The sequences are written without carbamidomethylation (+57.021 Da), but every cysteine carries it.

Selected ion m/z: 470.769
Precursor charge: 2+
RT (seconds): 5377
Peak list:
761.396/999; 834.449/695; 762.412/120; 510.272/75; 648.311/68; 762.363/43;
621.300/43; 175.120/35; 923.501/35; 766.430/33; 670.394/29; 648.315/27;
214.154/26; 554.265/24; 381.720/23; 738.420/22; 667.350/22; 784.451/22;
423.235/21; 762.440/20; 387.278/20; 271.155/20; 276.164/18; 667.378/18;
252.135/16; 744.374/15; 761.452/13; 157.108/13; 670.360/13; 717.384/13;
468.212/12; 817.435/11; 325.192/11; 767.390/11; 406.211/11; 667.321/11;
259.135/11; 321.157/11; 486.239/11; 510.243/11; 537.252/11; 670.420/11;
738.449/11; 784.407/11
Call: RNPGELVR
Estimated confidence: probable
Elemental formula: C39H69N15O12 | Theoretical neutral mass: 939.5250 Da | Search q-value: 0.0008
Explained peaks: y1 (175.120); y3 (387.278); y6 (670.394); y7 (784.451); b2 (271.155); b5 (554.265); b6 (667.350); b7 (766.430); y1-H2O (157.108); y7-NH3 (767.390); b5-NH3 (537.252)

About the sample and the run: The sample: organism: Helicobacter pylori. The enzyme used for digestion was trypsin.